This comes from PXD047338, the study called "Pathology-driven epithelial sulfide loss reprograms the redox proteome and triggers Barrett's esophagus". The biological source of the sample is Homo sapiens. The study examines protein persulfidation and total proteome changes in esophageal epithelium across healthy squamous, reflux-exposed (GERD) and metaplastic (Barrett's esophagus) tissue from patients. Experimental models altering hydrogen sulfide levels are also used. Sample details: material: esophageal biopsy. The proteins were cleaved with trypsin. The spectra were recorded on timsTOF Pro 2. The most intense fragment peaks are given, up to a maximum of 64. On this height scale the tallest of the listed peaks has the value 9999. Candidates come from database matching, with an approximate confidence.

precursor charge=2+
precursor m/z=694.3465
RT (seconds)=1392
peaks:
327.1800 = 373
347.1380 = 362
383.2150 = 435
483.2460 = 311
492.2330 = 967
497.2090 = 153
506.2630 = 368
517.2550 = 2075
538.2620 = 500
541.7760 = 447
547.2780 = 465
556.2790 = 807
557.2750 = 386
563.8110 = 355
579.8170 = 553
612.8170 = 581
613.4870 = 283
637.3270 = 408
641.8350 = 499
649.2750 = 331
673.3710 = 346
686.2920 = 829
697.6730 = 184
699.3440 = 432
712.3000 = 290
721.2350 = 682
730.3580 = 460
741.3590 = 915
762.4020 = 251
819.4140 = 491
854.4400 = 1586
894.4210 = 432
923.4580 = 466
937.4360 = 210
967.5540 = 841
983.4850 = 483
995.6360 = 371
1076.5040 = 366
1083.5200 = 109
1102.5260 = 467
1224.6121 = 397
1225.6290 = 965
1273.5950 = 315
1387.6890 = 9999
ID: YLQELDKDHAR
Confidence: 99%
Calculated mass: 1386.6892 Da; Explained intensity: 49%; Observed mass: 1386.678 Da
Peak annotations: {"383.2150": "y3", "483.2460": "y8-H2O++", "547.2780": "y9-H2O++", "556.2790": "y9++", "612.8170": "y10++", "741.3590": "y6", "854.4400": "y7", "983.4850": "y8", "1224.6121": "y10", "1387.6890": "precursor"}